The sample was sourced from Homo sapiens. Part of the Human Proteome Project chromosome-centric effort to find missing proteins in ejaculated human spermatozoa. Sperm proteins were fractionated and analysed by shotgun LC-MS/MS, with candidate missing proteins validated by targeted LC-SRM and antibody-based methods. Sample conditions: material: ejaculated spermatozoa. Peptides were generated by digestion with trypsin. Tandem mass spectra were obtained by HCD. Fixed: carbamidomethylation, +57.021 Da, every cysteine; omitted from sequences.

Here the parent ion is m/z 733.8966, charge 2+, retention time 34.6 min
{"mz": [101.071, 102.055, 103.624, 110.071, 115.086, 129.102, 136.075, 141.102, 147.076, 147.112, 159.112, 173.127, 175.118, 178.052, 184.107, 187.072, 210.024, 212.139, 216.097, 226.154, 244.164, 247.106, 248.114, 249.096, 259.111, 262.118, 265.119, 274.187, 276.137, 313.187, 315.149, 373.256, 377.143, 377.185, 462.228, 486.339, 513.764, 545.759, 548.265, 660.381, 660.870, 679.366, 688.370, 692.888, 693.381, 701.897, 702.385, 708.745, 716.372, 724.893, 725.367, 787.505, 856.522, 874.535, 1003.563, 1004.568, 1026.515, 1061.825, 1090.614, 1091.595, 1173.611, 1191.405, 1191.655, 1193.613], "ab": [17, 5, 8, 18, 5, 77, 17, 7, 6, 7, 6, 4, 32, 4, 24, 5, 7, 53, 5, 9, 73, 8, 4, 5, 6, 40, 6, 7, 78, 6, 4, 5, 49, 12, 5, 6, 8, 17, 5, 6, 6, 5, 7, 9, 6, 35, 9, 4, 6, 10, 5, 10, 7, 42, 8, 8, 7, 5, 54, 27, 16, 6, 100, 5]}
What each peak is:
- y1 +R, 175.118
- y2 +V, 274.187
- y3 +V, 373.256
- y4 +L, 486.339
- y7 +STI, 787.505
- y8 +S, 874.535
- y10 +SE, 1090.614
- y11 +T, 1191.655
- y12++ +K, 660.381
- b2 +M(ox)K, 276.137
- b3 +T, 377.185
- b11, 1193.613
- y8-H2O, 856.522
- b2-CH4SO, 212.139
- b2-NH3, 259.111
- b3-CH4SO, 313.187
- precursor-CH4SO++, 701.897
- precursor-H2O++, 724.893
- immonium E, 102.055
Proposed sequence: M(ox)KTSESSTILVVR
Confidence: 99%
Modified residues: oxidation on M1; Precursor error: -1.6 ppm; Bonds covered: 9 of 12; Observed mass: 1465.779 Da; Order not shown by the fragments: S4-E5, S7-I9